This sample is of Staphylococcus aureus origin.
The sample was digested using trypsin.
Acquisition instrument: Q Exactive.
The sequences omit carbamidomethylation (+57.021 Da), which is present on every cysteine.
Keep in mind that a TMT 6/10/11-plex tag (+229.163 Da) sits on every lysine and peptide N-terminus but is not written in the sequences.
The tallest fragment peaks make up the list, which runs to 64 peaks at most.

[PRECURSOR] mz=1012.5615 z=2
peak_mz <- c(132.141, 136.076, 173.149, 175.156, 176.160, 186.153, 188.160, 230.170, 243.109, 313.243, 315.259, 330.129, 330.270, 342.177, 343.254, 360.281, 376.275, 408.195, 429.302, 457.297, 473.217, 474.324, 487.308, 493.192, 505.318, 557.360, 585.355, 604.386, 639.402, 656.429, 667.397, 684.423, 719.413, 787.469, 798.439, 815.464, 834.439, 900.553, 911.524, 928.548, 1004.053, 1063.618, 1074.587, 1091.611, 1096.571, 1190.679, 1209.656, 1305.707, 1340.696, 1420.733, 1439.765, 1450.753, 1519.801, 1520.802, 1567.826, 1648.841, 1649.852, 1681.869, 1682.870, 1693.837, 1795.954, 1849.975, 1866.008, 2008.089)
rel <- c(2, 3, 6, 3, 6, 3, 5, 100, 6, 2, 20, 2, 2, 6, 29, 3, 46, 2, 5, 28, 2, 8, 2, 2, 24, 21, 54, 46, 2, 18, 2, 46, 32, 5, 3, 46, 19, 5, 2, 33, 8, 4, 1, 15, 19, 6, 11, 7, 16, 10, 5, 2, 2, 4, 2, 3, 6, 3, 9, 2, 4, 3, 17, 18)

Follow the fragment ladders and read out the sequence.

The precursor appears at m/z 1012.5615 with charge 2+; its neutral mass is 2023.108 Da.

In the y series, reading runs from the C-terminus and begins at water plus a proton (19.018):
y1 376.275: +357.257 = K(+229.16)
y2 505.318: +129.043 = E
y3 604.386: +99.068 = V
y4 719.413: +115.027 = D
y5 834.439: +115.026 = D
y7 1096.571: +262.132 = maybe V + Y; order not shown
y8 1209.656: +113.085 = L/I
y9 1340.696: +131.040 = M
y10 1439.765: +99.069 = V
y11 1567.826: +128.061 = Q
y12 1681.869: +114.043 = N
The last y ion falls 342.25 short of MH+, which corresponds to L/I with the terminal +229.16

b ladder (N-terminus first), start = proton (1.007):
b1 343.254: +342.247 = L/I with the terminal +229.16
b2 457.297: +114.043 = N
b3 585.355: +128.058 = Q
b4 684.423: +99.068 = V
b5 815.464: +131.041 = M
b6 928.548: +113.084 = L/I
b7 1091.611: +163.063 = Y
b8 1190.679: +99.068 = V
b9 1305.707: +115.028 = D
b10 1420.733: +115.026 = D
b11 1519.801: +99.068 = V
b12 1648.841: +129.040 = E
Remaining mass between the last b ion and MH+ - H2O: 357.26 = K(+229.16)

The spectrum matches LNQVMLYVDDVEK, whose calculated mass is 2023.107 Da. Note that the steps do not separate L from I.

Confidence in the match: secure, 99%
Ion assignments: 136.076 is imm(Y) | 230.170 is whole tag | 243.109 is internal NQ | 315.259 is a1+ | 330.129 is internal VDD | 342.177 is internal NQV | 343.254 is b1+ | 376.275 is y1+ | 408.195 is internal MLY | 429.302 is a2+ | 457.297 is b2+ | 473.217 is internal NQVM | 487.308 is y2-H2O+ | 493.192 is internal YVDD | 505.318 is y2+ | 557.360 is a3+ | 585.355 is b3+ | 604.386 is y3+ | 656.429 is a4+ | 667.397 is b4-NH3+ | 684.423 is b4+ | 719.413 is y4+ | 787.469 is a5+ | 798.439 is b5-NH3+ | 815.464 is b5+ | 834.439 is y5+ | 900.553 is a6+ | 911.524 is b6-NH3+ | 928.548 is b6+ | 1004.053 is precursor-NH3++ | 1063.618 is a7+ | 1074.587 is b7-NH3+ | 1091.611 is b7+ | 1096.571 is y7+ | 1190.679 is b8+ | 1209.656 is y8+ | 1305.707 is b9+ | 1340.696 is y9+ | 1420.733 is b10+ | 1439.765 is y10+ | 1519.801 is b11+ | 1567.826 is y11+ | 1648.841 is b12+ | 1681.869 is y12+